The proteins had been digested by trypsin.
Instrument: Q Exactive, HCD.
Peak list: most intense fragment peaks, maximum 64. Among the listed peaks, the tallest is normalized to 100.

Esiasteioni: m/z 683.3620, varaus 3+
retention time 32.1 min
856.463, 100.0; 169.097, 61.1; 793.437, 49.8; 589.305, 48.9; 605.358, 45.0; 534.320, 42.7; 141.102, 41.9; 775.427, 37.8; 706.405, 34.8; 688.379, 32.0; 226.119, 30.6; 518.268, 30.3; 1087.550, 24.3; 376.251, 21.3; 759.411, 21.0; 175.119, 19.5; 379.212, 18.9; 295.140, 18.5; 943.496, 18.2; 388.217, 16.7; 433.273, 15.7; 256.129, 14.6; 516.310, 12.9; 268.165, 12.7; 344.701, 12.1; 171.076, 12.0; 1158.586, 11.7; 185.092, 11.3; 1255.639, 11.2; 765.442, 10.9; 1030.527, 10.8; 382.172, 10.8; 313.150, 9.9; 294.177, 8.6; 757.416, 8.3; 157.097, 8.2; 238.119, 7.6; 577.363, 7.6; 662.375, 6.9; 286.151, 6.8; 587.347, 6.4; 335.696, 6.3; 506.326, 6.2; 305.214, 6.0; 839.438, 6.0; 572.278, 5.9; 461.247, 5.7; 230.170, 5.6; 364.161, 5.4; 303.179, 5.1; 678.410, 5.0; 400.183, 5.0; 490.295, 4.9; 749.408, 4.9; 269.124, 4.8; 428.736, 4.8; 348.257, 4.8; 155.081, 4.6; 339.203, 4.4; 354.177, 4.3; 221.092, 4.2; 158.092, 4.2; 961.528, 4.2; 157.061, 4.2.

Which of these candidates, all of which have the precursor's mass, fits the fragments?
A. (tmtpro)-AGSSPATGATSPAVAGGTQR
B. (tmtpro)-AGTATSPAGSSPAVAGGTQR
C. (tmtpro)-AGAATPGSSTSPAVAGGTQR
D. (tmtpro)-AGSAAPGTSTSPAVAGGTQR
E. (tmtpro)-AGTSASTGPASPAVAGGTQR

Choice B ((tmtpro)-AGTATSPAGSSPAVAGGTQR). Tally of matched b and y ions: 13 for A, 21 for B, 12 for C, 13 for D and 13 for E.

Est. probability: 0.99
Labelled peaks:
141.102 → internal PA-CO
157.097 → internal SP-CO
158.092 → y1-NH3
169.097 → internal PA
175.119 → y1
185.092 → internal SP
226.119 → internal PAG
238.119 → internal SPA-H2O
256.129 → internal SPA
268.165 → internal PAV
286.151 → y2-NH3
303.179 → y2
305.214 → cleaved tag
313.150 → internal SPAG
339.203 → internal PAVA
348.257 → a1
376.251 → b1
400.183 → internal PAGSS
428.736 → y9²⁺
433.273 → b2
461.247 → y4
506.326 → a3
516.310 → b3-H2O
518.268 → y5
534.320 → b3
572.278 → y6-NH3
577.363 → a4
587.347 → b4-H2O
589.305 → y6
605.358 → b4
678.410 → a5
688.379 → y7
706.405 → b5
759.411 → y8
765.442 → a6
775.427 → b6-H2O
793.437 → b6
839.438 → y9-NH3
856.463 → y9
943.496 → y10
961.528 → b8
1030.527 → y11
1087.550 → y12
1158.586 → y13
1255.639 → y14